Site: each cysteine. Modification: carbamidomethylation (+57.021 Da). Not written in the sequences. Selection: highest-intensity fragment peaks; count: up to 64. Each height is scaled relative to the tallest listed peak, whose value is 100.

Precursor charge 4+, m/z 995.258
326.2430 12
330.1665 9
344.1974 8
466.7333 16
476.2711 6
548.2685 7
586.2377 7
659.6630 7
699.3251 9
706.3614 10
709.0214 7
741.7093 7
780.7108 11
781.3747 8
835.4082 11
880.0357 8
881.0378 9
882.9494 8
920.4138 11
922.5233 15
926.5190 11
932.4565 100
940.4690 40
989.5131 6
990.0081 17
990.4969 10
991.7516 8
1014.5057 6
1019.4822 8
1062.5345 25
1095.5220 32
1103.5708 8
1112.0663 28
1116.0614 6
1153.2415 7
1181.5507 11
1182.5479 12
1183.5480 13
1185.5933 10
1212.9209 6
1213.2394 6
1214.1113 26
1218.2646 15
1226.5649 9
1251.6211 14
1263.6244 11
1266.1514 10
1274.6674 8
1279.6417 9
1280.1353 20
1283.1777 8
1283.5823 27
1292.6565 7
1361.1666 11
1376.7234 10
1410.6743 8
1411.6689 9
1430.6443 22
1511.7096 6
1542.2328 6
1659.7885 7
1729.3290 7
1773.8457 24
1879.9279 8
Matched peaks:
m/z 476.2711: y4
m/z 706.3614: y6
m/z 835.4082: y7
m/z 932.4565: y8
m/z 466.7333: y8++
m/z 1095.5220: y9
m/z 548.2685: y9++
m/z 1226.5649: y10
m/z 1283.5823: y11
m/z 1430.6443: y12
m/z 1773.8457: y15
m/z 1218.2646: y31+++
m/z 326.2430: b3
m/z 1274.6674: b22++
m/z 1376.7234: b24++
m/z 1511.7096: y13-H2O
m/z 1266.1514: b22-NH3++
m/z 330.1665: int(EVT)
m/z 344.1974: int(PVF)
m/z 586.2377: int(PETEE)
Assignment: IIVPVFNLNNEVTHTRELDPFVFGMYPETEELSK
Probability correct: 90%
Modifications: none | Calculated monoisotopic mass: 3976.9921 Da | Explained intensity: 42% | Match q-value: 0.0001 | Protein match: Large ribosomal subunit protein uL4m (ECC02_002975, A0A7J6YCQ1) | Precursor neutral mass: 3977.003 Da | Residues whose order the peaks leave open: I1-V3, P4-D19, P20-V22, T29-E30, E31-K34

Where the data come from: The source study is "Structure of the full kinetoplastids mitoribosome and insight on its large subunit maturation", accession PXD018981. Species listed for the study: Leishmania tarentolae and Trypanosoma cruzi cruzi. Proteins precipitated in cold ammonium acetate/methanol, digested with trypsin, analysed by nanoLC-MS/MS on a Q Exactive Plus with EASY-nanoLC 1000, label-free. Digested with trypsin.